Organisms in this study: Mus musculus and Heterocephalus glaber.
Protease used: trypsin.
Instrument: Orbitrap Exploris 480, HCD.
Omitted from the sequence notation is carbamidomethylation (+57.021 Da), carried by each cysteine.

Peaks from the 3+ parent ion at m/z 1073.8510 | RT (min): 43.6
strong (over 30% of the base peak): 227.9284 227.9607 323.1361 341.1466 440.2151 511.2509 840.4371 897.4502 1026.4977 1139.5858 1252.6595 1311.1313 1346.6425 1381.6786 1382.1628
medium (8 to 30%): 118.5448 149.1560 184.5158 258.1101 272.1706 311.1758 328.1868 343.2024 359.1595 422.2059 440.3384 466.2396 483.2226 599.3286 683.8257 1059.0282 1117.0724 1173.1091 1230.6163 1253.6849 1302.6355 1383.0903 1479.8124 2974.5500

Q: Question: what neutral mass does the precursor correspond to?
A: Subtract 1.00728 from the m/z and multiply the result by 3: 3218.531 Da.

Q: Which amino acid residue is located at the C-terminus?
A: Arginine, written R.

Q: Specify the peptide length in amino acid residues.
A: 33 residues.

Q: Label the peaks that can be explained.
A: 258.1101 b3; 272.1706 y2; 341.1466 b4-18; 343.2024 y3; 359.1595 b4; 440.2151 b5-18; 511.2509 b6-18; 599.3286 y6; 840.4371 y9; 897.4502 y10; 1026.4977 y11; 1059.0282 y22^2; 1139.5858 y12; 1173.1091 y24^2; 1230.6163 y25^2; 1252.6595 y13; 1311.1313 b27^2; 1346.6425 b28^2; 1381.6786 y28^2; 1479.8124 y15

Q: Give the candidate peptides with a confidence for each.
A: EGATVAACDLN[Deamidated]GAAAHETVQLLEGPGSAQGAPR (95%)

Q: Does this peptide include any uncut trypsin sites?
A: Missed sites: 0.

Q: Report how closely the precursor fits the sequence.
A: m/z (calc) = 1073.8493; error = +1.5 ppm.